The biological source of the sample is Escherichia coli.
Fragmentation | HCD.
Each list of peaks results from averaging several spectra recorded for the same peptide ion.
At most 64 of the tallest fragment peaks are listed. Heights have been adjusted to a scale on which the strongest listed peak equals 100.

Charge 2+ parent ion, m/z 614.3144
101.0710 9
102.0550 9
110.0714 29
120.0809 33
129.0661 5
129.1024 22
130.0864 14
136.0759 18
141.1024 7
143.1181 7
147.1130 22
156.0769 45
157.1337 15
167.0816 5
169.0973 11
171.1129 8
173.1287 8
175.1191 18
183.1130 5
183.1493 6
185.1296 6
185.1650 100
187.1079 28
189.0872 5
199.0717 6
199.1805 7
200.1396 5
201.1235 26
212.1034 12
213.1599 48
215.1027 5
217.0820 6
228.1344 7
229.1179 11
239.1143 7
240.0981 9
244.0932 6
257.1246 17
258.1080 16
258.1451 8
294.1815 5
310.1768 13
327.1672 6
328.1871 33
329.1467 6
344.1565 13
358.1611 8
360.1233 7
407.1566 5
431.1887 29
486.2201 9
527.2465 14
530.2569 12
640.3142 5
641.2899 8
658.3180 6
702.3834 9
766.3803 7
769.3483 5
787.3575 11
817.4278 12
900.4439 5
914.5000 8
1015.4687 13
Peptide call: LVDIEQVSSTH 99%
Chemical formula: C52H86N14O20 | Monoisotopic mass: 1226.6143 Da | Organism: Escherichia coli | Residues whose order the peaks leave open: L1-V2
What each peak is: 156.0769 y1, 257.1246 y2, 344.1565 y3, 431.1887 y4, 530.2569 y5, 658.3180 y6, 787.3575 y7, 900.4439 y8, 1015.4687 y9, 213.1599 b2, 328.1871 b3, 239.1143 y2-H2O, 641.2899 y6-NH3, 769.3483 y7-H2O, 310.1768 b3-H2O, 185.1650 a2, 169.0973 int(VS-H2O), 187.1079 int(VS), 189.0872 int(ST), 200.1396 int(QV-CO), 201.1235 int(DI-CO), 215.1027 int(VD), 228.1344 int(QV), 229.1179 int(DI), 240.0981 int(EQ-H2O), 258.1080 int(EQ), 358.1611 int(DIE), 486.2201 int(DIEQ), 101.0710 immonium Q, 102.0550 immonium E, 110.0714 immonium H